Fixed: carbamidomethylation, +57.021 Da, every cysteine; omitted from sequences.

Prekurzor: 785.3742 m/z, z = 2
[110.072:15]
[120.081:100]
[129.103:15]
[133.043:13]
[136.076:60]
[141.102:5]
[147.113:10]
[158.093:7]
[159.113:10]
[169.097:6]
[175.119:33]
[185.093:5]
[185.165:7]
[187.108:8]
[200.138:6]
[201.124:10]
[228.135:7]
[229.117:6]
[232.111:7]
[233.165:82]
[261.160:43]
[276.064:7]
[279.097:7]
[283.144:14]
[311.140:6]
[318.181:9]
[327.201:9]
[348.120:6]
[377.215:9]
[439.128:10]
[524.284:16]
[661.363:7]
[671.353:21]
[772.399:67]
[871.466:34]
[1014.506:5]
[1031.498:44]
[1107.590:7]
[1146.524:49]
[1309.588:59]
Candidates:
  LFYDCVTFFTTR - very high
Modified residues: only the fixed ones | Monoisotopic mass: 1568.7334 Da | Order taken from the database: L1-F2
Peak identities:
y1: 175.119
y3: 377.215
y4: 524.284
y5: 671.353
y6: 772.399
y7: 871.466
y8: 1031.498
y9: 1146.524
y10: 1309.588
b2: 261.160
y1-NH3: 158.093
a2: 233.165
int VT: 201.124
int DC: 276.064
int YD: 279.097
int FY-CO: 283.144
int FY: 311.140
int YDC: 439.128
imm(F): 120.081
imm(C(cam)): 133.043
imm(Y): 136.076

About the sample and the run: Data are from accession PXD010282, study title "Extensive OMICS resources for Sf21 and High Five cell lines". Organisms in this study: Spodoptera frugiperda and Trichoplusia ni. Sample conditions: strain: Sf21; material: cells; extract: tryptic peptides, high pH reversed-phase prefractionated; method: MaxQuant Andromeda peak list, HCD FTMS. Proteins were subjected to digestion with trypsin. The software merged each recognised isotope cluster into one peak at charge 1.